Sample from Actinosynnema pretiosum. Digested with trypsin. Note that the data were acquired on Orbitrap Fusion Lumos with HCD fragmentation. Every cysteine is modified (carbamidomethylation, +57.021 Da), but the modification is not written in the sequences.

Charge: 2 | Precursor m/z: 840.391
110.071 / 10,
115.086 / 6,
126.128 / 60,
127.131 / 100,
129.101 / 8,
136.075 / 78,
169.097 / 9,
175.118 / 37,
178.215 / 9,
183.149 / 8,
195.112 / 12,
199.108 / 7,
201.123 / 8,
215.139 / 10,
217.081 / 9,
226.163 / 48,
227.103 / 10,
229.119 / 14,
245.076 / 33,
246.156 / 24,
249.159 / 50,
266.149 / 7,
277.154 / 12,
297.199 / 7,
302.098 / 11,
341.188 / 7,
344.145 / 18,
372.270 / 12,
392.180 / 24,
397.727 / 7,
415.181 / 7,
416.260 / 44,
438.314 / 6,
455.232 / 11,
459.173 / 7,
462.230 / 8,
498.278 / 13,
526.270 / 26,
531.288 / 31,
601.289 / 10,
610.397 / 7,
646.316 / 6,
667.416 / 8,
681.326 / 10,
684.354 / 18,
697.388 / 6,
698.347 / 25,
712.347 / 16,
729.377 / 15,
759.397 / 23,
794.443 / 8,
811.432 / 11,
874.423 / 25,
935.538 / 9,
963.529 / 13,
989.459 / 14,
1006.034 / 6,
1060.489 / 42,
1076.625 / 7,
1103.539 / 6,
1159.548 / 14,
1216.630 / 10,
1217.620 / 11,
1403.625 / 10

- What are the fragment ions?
  175.118 y1, 246.156 y2, 416.260 y4, 531.288 y5, 646.316 y6, 759.397 y7, 874.423 y8, 989.459 y9, 1060.489 y10, 1159.548 y11, 1403.625 y13, 277.154 b2, 392.180 b3, 249.159 a2, 302.098 int ADD, 344.145 int DEV, 415.181 int DEVA, 459.173 int DDLD, 136.075 imm(Y)

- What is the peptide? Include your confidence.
  1. YLDEVADDLDDAVAR - 0.99

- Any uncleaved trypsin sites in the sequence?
  No, none.

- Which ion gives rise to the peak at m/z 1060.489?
  The m/z 1060.489 peak is y10, meaning the last 10 residues (ADDLDDAVAR), charge 1+.